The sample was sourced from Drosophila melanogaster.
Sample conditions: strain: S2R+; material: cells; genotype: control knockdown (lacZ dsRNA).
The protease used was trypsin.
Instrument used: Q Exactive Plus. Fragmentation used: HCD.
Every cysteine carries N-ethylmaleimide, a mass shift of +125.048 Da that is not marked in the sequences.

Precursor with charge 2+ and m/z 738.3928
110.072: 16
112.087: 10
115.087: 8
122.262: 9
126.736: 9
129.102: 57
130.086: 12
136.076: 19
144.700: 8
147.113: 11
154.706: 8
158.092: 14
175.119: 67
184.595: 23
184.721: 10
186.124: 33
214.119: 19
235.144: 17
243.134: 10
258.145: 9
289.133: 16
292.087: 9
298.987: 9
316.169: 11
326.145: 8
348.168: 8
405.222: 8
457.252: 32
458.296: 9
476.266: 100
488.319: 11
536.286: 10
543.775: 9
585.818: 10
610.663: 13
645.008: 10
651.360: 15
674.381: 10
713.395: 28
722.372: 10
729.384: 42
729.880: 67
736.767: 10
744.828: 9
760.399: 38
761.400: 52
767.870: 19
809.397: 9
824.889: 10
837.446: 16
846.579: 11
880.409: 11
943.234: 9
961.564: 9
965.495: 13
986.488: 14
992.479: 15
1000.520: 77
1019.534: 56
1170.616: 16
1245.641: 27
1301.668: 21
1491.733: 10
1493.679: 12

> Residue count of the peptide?
It contains 13 residues.

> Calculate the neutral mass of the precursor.
Using (m/z − 1.00728) × 2, the mass is 1474.771 Da.

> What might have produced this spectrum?
NVSRPIAFDAVMR
Confidence: 99%
Other contenders: n/a

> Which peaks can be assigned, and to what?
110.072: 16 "?"
112.087: 10 "immonium R-NH3"
115.087: 8 "?"
122.262: 9 "?"
126.736: 9 "?"
129.102: 57 "?"
130.086: 12 "?"
136.076: 19 "?"
144.700: 8 "?"
147.113: 11 "?"
154.706: 8 "?"
158.092: 14 "y1-NH3"
175.119: 67 "y1"
184.595: 23 "?"
184.721: 10 "?"
186.124: 33 "a2"
214.119: 19 "b2"
235.144: 17 "?"
243.134: 10 "?"
258.145: 9 "?"
289.133: 16 "y2-NH3"
292.087: 9 "?"
298.987: 9 "?"
316.169: 11 "?"
326.145: 8 "?"
348.168: 8 "?"
405.222: 8 "?"
457.252: 32 "b4"
458.296: 9 "?"
476.266: 100 "y4"
488.319: 11 "?"
536.286: 10 "b10 2+"
543.775: 9 "?"
585.818: 10 "b11 2+"
610.663: 13 "?"
645.008: 10 "?"
651.360: 15 "?"
674.381: 10 "?"
713.395: 28 "?"
722.372: 10 "?"
729.384: 42 "p-H2O 2+"
729.880: 67 "p-NH3 2+"
736.767: 10 "?"
744.828: 9 "?"
760.399: 38 "?"
761.400: 52 "?"
767.870: 19 "?"
809.397: 9 "y7"
824.889: 10 "?"
837.446: 16 "?"
846.579: 11 "?"
880.409: 11 "?"
943.234: 9 "?"
961.564: 9 "?"
965.495: 13 "?"
986.488: 14 "?"
992.479: 15 "?"
1000.520: 77 "b9"
1019.534: 56 "y9"
1170.616: 16 "?"
1245.641: 27 "y11-NH3"
1301.668: 21 "b12"
1491.733: 10 "?"
1493.679: 12 "?"

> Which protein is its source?
Secretory 24CD, isoform C (Sec24CD, M9PC99), residues 842 to 854.